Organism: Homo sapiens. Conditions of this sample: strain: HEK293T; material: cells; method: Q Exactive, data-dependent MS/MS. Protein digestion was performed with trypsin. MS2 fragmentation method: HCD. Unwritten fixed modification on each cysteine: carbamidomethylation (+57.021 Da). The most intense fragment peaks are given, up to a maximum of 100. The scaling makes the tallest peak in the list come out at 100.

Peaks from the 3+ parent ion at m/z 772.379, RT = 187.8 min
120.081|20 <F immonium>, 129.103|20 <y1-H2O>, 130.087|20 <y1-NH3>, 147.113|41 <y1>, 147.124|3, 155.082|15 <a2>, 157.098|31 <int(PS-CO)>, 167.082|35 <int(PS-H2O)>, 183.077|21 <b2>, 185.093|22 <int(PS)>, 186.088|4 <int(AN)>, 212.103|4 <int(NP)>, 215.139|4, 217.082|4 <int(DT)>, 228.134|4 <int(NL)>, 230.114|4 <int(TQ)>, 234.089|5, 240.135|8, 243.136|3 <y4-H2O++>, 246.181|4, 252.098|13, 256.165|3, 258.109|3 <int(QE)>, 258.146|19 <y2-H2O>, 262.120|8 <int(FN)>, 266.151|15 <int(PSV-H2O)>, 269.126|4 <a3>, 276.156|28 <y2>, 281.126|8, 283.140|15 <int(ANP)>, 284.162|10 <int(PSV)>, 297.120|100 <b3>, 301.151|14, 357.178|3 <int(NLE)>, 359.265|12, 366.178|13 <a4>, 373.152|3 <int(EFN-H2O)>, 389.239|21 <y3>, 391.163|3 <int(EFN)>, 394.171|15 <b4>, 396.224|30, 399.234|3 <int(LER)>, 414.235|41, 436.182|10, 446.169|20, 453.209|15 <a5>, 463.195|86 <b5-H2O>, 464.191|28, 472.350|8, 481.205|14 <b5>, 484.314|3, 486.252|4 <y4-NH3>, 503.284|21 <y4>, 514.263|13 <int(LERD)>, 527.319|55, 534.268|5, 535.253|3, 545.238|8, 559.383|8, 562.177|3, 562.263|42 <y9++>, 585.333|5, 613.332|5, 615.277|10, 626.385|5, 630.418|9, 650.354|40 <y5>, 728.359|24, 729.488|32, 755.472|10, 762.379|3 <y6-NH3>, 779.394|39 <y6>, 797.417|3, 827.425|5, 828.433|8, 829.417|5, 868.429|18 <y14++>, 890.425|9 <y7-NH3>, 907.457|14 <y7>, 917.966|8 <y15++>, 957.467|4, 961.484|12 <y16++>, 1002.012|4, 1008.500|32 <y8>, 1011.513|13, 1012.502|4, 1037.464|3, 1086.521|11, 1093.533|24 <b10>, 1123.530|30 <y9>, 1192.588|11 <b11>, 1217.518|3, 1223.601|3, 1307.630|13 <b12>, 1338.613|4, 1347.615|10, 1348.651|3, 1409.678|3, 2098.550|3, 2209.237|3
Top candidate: (pyro)-QANPSVLERDVDTQEFNLEK
Reliability: very strong, 99%
Also possible: n/a
Modifications: cyclisation to pyroglutamate on the N-terminus | From protein: 40S small subunit processome assembly factor 1 (FSAF1, Q8NDD1) | Protein positions: 151-170 | Measured neutral mass: 2314.115 Da | Order not shown by the fragments: Q1-A2, L7-D10